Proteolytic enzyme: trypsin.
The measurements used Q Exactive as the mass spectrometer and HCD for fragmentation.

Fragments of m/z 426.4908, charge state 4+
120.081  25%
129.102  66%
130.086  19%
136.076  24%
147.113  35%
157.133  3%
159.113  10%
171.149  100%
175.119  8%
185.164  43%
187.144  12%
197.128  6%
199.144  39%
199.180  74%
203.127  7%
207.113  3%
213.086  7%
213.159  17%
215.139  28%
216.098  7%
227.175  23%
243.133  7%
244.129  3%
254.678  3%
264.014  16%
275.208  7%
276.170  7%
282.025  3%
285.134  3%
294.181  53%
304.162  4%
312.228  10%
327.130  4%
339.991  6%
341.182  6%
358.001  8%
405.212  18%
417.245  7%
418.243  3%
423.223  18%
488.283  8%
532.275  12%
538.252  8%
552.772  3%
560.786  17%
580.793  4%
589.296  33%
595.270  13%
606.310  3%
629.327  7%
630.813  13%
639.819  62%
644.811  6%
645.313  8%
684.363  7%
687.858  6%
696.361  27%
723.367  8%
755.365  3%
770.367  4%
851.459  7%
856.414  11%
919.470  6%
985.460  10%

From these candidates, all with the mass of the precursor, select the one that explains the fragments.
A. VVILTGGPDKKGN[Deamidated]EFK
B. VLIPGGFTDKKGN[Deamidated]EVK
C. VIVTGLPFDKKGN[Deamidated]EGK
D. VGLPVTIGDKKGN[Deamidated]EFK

Answer: A

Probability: 0.99
Peak labels:
120.081 F immonium
129.102 y1-H2O
130.086 y1-NH3
147.113 y1
171.149 a2
185.164 int(VI-CO)
187.144 int(LT-CO)
197.128 int(LT-H2O)
199.144 b2
199.180 int(IL-CO)
213.086 int(PD)
213.159 int(VI)
215.139 int(LT)
216.098 int(TGG)
227.175 int(IL)
244.129 int(DK)
276.170 y2-H2O
294.181 y2
312.228 b3
327.130 int(GGPD)
341.182 int(PDK)
405.212 y3-H2O
423.223 y3
532.275 y9 2+
538.252 y4
560.786 y10 2+
589.296 y11 2+
595.270 y5
630.813 y12-H2O 2+
639.819 y12 2+
696.361 y13 2+
723.367 y6
851.459 y7